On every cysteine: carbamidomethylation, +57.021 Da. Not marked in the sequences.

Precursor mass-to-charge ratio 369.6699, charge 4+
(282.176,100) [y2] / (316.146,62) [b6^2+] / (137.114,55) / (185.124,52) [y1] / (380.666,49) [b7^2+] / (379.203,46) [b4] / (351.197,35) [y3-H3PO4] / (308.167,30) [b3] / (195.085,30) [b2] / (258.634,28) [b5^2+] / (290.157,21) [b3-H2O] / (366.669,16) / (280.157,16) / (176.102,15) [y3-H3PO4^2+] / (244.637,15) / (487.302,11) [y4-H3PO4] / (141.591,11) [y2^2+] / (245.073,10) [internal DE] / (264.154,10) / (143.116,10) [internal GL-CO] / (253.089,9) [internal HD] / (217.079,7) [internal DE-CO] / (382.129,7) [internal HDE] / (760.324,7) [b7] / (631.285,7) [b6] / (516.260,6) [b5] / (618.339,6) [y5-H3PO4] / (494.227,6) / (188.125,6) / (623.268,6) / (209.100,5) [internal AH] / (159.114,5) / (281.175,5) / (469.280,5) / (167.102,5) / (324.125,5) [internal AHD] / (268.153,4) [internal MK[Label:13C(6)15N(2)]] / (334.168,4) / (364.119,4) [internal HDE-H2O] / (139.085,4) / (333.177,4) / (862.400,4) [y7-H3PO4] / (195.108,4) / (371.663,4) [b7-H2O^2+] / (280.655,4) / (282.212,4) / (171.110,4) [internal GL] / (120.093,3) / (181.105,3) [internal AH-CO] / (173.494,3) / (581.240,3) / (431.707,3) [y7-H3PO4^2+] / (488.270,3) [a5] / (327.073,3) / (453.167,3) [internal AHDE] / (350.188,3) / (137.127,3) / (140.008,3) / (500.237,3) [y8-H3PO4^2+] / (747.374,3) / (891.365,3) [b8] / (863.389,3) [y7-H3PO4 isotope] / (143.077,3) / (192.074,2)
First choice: HGLAHDEMK[Label:13C(6)15N(2)]S[Phospho]PR[Label:13C(6)15N(4)] [near certain]
Modifications: a heavy SILAC label on K9, phosphorylation on S10 and a heavy SILAC label on R12; Elemental formula: C45[13C]12H93N14[15N]6O21PS; Precursor error: -0.2 ppm; Bonds covered: 9 of 11; From protein: Thyroid hormone receptor-associated protein 3 (THRAP3, Q9Y2W1); Protein positions: 689-700; Organism: Homo sapiens; Measured neutral mass: 1474.650 Da; Order not fixed by the main ion series: H1-G2, K9-S10

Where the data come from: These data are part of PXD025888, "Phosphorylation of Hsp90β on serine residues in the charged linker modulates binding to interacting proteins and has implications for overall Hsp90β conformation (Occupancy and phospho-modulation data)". Sample: Homo sapiens. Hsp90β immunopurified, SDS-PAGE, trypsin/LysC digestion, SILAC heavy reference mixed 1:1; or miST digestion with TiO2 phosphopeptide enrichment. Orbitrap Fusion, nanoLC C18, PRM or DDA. Which instrument? Orbitrap Fusion.